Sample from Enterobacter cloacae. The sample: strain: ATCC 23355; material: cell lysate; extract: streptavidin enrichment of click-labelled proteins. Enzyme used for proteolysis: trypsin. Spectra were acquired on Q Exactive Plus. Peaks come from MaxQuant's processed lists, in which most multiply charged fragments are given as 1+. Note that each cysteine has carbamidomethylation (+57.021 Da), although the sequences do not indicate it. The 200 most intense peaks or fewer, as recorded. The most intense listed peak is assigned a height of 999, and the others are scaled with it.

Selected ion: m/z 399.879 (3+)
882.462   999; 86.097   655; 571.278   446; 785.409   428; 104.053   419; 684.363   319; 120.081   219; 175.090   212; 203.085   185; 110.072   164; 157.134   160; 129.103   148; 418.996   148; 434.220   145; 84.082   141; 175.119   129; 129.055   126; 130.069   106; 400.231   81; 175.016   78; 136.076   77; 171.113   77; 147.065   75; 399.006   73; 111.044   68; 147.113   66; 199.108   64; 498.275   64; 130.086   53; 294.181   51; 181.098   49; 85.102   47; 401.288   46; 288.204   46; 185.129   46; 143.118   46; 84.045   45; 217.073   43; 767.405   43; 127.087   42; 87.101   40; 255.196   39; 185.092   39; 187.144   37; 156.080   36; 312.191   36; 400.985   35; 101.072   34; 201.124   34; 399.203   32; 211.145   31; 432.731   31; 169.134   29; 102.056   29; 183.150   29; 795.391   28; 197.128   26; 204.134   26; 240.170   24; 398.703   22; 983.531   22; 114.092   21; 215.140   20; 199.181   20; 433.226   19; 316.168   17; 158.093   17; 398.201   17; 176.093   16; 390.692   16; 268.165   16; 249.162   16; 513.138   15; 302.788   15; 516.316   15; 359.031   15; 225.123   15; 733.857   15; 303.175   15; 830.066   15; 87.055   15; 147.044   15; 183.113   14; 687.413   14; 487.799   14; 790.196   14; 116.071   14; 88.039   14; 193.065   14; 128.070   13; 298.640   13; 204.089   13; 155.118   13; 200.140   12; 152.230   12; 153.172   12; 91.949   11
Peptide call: MALPTLHCVR [0.99]
PTMs: only the fixed ones
Molecular formula: C51H88N16O13S2
Bond coverage: 7 of 9
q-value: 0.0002
Stretches of unproven order: M1-A2, C8-V9
Identified fragments:
y1: 175.119
y3: 434.220
y4: 571.278
y5: 684.363
y6: 785.409
y7: 882.462
y8++: 498.275
b2: 203.085
b3: 316.168
y1-NH3: 158.093
y6-H2O: 767.405
y7-H2O++: 432.731
y7-NH3++: 433.226
a2: 175.090
int AL-CO: 157.134
int PT-CO: 171.113
int PT-H2O: 181.098
int LP-CO: 183.150
int AL: 185.129
int TL-CO: 187.144
int TL-H2O: 197.128
int PT: 199.108
int LP: 211.145
int TL: 215.140
int LPT-H2O: 294.181
int LPT: 312.191
imm. L/I: 86.097
imm. M: 104.053
imm. H: 110.072
imm. L/I 13C: 87.101
a2 13C: 176.093
b2 13C: 204.089